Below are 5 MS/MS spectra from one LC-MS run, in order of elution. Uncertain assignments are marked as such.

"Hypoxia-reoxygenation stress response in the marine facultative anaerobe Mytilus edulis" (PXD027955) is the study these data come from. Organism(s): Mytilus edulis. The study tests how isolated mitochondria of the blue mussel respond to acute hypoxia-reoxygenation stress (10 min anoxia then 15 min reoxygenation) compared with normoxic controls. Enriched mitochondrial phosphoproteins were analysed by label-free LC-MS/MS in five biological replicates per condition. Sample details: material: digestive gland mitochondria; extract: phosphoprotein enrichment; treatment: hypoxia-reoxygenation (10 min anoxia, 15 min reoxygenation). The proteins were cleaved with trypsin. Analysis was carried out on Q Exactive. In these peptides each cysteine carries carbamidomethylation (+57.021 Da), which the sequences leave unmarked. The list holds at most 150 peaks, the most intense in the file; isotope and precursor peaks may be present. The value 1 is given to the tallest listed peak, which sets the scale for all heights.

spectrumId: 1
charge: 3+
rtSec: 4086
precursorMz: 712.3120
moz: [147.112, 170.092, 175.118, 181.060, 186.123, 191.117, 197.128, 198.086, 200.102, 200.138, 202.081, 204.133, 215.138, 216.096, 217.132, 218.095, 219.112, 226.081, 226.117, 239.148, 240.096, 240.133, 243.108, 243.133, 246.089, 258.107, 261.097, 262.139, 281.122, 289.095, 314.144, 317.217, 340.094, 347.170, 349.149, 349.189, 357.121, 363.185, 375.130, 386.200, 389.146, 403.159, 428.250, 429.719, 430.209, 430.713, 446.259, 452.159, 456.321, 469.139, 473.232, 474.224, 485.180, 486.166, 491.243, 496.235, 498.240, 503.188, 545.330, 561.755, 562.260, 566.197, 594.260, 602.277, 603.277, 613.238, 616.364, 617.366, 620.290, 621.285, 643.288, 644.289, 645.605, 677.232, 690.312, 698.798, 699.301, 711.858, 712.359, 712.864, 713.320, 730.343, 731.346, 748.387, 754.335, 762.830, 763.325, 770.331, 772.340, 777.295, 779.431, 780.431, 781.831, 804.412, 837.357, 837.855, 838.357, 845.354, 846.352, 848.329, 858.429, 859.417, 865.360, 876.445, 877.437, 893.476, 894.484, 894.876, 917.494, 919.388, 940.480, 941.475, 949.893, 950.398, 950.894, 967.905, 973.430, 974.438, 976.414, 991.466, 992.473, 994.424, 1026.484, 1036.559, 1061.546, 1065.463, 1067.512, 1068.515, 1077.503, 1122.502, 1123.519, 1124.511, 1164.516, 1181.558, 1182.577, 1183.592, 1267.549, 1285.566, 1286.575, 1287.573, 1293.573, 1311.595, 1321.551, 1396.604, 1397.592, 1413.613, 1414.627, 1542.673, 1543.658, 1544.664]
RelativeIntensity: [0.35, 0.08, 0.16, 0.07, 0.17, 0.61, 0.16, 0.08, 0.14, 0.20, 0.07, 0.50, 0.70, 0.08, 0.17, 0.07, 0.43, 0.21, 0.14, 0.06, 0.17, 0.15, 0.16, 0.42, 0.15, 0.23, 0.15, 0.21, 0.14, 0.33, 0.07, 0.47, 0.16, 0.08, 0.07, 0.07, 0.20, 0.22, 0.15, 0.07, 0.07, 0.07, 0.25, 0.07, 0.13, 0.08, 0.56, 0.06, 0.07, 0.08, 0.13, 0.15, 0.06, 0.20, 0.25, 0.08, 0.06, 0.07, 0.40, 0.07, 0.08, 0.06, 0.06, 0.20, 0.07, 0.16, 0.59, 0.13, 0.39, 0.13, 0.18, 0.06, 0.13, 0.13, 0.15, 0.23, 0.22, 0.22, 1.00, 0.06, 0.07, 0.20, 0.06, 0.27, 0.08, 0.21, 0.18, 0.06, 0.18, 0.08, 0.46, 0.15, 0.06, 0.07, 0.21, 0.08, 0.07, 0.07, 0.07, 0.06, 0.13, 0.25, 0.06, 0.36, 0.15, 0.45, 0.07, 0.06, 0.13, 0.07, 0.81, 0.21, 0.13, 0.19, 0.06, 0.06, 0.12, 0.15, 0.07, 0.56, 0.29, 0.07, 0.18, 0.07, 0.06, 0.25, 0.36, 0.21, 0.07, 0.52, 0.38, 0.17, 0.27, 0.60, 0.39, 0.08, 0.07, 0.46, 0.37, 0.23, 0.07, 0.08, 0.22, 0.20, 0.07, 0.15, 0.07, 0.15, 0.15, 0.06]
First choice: FAQNMEQYMDQKEQTDK at M+1
Confidence in the match: 0.95
Not ruled out: FAQN(deam)MEQYMDQKEQTDK (prob. 0.05)
Molecular formula: C89H136N24O33S2 | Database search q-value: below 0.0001 | Order taken from the database: F1-A2
Fragment annotation for the leading candidate: y1 = 147.11 | y2 = 262.14 | y3 = 363.19 | y4 = 491.24 | y5 = 620.29 | y6 = 748.39 | y7 = 876.45 | y8 = 991.47 | y8++ = 496.24 | y9 = 1122.50 | y9++ = 561.76 | y10 = 1285.57 | y10++ = 643.29 | y11 = 1413.61 | y12 = 1542.67 | y13++ = 837.36 | b2 = 219.11 | b3 = 347.17 | y4-H2O = 473.23 | y5-H2O = 602.28 | y7-H2O = 858.43 | y7-NH3 = 859.42 | y7-H2O++ = 429.72 | y7-NH3++ = 430.21 | y8-NH3 = 974.44 | y10-H2O = 1267.55 | y11-NH3 = 1396.60 | y11-NH3++ = 698.80 | y12-H2O++ = 762.83 | y15-NH3++ = 949.89 | a2 = 191.12 | internal AQN = 314.14 | internal NME-H2O = 357.12 | internal NME = 375.13 | internal QKE = 386.20 | internal MEQ = 389.15 | internal QNME = 503.19 | y7-NH3++ isotope = 430.71 | y9++ isotope = 562.26 | y5-H2O isotope = 603.28 | y11-NH3++ isotope = 699.30 | y13++ isotope = 837.86 | y13++ 2nd isotope = 838.36 | y15-NH3++ isotope = 950.40 | y15-NH3++ 2nd isotope = 950.89 | y8 isotope = 992.47 | y10 isotope = 1286.58 | y10 2nd isotope = 1287.57 | y11 isotope = 1414.63

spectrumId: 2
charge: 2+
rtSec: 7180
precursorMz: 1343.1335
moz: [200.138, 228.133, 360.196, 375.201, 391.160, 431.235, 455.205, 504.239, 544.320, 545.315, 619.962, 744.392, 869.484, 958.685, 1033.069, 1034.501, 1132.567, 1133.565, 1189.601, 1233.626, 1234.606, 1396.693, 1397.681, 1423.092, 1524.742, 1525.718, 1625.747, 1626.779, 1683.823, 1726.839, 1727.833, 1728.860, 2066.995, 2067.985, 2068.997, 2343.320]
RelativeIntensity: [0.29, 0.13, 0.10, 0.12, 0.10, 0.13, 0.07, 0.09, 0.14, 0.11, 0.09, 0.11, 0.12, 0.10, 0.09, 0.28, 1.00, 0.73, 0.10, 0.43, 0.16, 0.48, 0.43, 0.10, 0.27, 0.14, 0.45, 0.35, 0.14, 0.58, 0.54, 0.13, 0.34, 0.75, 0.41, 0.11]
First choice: NIFENPGWTTQ(deam)YTPYQAELAQGR
Confidence in the match: 0.65
Not ruled out: NIFENPGWTTQYTPYQAELAQGR at M+1 (prob. 0.10); NIFEN(deam)PGWTTQYTPYQAELAQGR (prob. 0.10)
Fragment annotation for the leading candidate: y3 = 360.20 | y4 = 431.24 | y5 = 544.32 | y7 = 744.39 | y10 = 1132.57 | y11 = 1233.63 | y12 = 1396.69 | y13 = 1525.72 | y14 = 1626.78 | y18 = 2067.99 | y18++ = 1034.50 | b2 = 228.13 | b3 = 375.20 | b4 = 504.24 | a2 = 200.14 | internal FEN = 391.16 | internal NPGW = 455.21 | y10 isotope = 1133.57 | y18 isotope = 2069.00

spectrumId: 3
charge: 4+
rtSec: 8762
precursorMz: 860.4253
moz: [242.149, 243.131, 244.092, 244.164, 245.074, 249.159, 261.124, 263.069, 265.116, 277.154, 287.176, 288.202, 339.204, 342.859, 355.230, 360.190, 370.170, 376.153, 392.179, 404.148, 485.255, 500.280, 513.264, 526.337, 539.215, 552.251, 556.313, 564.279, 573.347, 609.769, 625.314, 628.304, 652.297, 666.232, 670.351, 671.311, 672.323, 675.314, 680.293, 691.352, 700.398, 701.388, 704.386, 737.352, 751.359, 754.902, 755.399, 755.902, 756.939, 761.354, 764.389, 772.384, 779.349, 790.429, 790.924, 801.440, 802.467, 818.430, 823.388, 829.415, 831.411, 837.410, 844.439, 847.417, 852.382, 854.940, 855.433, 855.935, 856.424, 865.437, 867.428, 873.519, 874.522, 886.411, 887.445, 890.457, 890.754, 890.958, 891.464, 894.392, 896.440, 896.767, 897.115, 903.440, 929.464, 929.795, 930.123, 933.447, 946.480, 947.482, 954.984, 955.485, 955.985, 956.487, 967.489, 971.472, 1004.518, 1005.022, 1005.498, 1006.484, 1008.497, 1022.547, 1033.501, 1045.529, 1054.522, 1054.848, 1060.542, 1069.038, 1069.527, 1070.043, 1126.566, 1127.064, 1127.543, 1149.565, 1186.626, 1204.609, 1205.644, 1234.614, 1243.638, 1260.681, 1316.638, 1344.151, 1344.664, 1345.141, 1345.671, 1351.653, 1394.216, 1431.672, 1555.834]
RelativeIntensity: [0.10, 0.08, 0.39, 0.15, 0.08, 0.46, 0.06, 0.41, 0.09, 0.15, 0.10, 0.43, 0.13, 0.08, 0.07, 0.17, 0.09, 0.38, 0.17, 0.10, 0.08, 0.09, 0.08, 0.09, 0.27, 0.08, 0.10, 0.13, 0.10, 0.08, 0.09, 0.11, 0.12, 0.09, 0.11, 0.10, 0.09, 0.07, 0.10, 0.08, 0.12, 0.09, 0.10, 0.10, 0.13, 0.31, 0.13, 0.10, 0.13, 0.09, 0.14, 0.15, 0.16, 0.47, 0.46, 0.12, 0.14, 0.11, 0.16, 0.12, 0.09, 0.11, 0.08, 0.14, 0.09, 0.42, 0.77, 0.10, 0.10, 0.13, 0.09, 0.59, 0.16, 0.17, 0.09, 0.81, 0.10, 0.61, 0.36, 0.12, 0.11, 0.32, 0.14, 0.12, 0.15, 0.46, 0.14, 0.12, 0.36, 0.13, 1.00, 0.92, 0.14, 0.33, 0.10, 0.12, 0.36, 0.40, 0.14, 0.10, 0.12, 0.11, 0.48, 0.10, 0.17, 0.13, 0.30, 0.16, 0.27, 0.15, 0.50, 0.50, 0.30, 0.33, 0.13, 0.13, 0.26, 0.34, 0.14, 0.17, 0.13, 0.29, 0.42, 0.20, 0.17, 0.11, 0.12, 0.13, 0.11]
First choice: YLDM(ox)IVGYSKDEVEAEATSVTFTLADEIRR at M+1
Confidence in the match: 0.99
Molecular formula: C150H237N37O53S | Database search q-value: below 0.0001 | Order taken from the database: Y1-L2, G7-Y8, S9-K10, S19-D26, E27-R30
Fragment annotation: y4 = 573.35 | y4++ = 287.18 | y12++ = 704.39 | y13++ = 754.90 | y14++ = 790.43 | y15++ = 854.94 | y16++ = 890.46 | y17++ = 954.98 | y18++ = 1004.52 | y19++ = 1069.04 | y20++ = 1126.57 | y24++ = 1344.15 | y24+++ = 896.44 | y25+++ = 929.46 | y28+++ = 1054.52 | b2 = 277.15 | b3 = 392.18 | b4 = 539.22 | b5 = 652.30 | b6 = 751.36 | b8 = 971.47 | y4-NH3 = 556.31 | y5-H2O = 670.35 | y10-NH3 = 1204.61 | y17-NH3++ = 946.48 | y19-NH3++ = 1060.54 | a2 = 249.16 | internal LDM(ox) = 376.15 | y13++ isotope = 755.40 | y13++ 2nd isotope = 755.90 | y14++ isotope = 790.92 | y16++ isotope = 890.96 | y16++ 2nd isotope = 891.46 | y24+++ isotope = 896.77 | y25+++ isotope = 929.80 | y25+++ 2nd isotope = 930.12 | y17++ isotope = 955.49 | y17++ 2nd isotope = 955.99 | y18++ isotope = 1005.02 | y28+++ isotope = 1054.85 | y20++ isotope = 1127.06 | y24++ isotope = 1344.66

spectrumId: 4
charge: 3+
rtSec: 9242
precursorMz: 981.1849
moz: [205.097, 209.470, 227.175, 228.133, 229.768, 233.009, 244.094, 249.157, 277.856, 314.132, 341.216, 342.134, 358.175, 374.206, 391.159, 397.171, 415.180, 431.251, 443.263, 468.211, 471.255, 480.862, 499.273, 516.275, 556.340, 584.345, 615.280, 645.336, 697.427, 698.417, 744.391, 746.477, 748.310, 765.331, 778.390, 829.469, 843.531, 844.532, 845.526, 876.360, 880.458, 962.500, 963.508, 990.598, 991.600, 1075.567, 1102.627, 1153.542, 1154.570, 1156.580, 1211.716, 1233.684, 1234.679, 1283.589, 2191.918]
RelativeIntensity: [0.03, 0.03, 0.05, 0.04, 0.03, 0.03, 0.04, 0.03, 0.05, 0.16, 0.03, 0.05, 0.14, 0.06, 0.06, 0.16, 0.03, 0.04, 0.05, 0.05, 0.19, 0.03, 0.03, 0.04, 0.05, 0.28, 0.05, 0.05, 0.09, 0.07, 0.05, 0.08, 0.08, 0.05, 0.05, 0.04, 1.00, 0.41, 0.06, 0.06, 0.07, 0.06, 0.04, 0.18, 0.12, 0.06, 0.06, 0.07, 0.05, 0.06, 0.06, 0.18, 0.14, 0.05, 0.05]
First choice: LIDGPFTLFAPTDTAFDQFPPYLLIK at M+1
Confidence in the match: 0.90
Molecular formula: C144H210N28O38 | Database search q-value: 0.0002 | Order taken from the database: D3-T7, L8-F16, D17-Q18, P21-K26
Fragment annotation: y6 = 746.48 | y7 = 843.53 | y8 = 990.60 | y10 = 1233.68 | b2 = 227.18 | b7 = 744.39 | internal PTD = 314.13 | internal PPY = 358.18 | internal PYL = 374.21 | internal FDQ = 391.16 | internal PTDT = 415.18 | internal PPYL = 471.26 | internal PPYLL = 584.35 | internal PPYLLI = 697.43 | y7 isotope = 844.53 | y8 isotope = 991.60 | y10 isotope = 1234.68

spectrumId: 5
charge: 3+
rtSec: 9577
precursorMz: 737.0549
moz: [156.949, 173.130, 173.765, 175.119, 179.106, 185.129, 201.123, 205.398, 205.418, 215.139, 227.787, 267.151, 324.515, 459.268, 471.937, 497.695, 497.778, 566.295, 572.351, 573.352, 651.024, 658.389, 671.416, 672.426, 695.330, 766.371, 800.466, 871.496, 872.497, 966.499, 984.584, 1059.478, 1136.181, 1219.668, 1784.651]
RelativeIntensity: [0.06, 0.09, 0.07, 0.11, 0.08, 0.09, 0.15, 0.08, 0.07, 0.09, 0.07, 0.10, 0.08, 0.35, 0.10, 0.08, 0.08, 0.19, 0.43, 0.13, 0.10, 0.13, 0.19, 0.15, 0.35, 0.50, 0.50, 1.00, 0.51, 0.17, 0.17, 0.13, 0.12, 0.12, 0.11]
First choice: EIGGLGGFMQSFIAEVLANVR at M+1
Confidence in the match: 0.90
Molecular formula: C99H158N26O29S | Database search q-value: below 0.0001 | Order taken from the database: E1-F12, A18-V20
Fragment annotation: y1 = 175.12 | y4 = 459.27 | y5 = 572.35 | y6 = 671.42 | y7 = 800.47 | y8 = 871.50 | y9 = 984.58 | b7-H2O = 566.30 | a2 = 215.14 | internal IA = 185.13 | y5 isotope = 573.35 | y8 isotope = 872.50